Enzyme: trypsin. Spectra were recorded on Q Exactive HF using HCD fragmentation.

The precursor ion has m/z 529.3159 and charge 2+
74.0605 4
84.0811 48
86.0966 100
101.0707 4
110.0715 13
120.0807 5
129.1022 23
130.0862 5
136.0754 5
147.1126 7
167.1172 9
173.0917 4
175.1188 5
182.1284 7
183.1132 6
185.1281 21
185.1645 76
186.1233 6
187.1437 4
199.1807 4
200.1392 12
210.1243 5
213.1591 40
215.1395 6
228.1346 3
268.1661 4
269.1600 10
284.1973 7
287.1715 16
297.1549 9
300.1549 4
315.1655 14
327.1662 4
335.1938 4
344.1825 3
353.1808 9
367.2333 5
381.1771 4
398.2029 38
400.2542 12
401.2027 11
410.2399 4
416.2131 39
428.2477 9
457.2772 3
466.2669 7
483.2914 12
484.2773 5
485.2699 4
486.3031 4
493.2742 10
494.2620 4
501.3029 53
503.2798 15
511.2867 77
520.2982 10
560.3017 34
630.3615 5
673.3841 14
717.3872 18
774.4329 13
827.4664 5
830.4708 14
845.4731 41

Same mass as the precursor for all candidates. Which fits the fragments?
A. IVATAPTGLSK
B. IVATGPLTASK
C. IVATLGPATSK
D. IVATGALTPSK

Best fit: C

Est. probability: 99%
Interpreted peaks: y1 147.1126, y3 335.1938, y5 503.2798, y6 560.3017, y7 673.3841, y8 774.4329, y9 845.4731, b2 213.1591, b3 284.1973, y1-H2O 129.1022, y1-NH3 130.0862, y5-H2O 485.2699, y9-H2O 827.4664, b4-H2O 367.2333, a2 185.1645, internal-LGP 268.1661, internal-GPAT 327.1662, immonium T 74.0605, immonium K-NH3 84.0811, immonium L/I 86.0966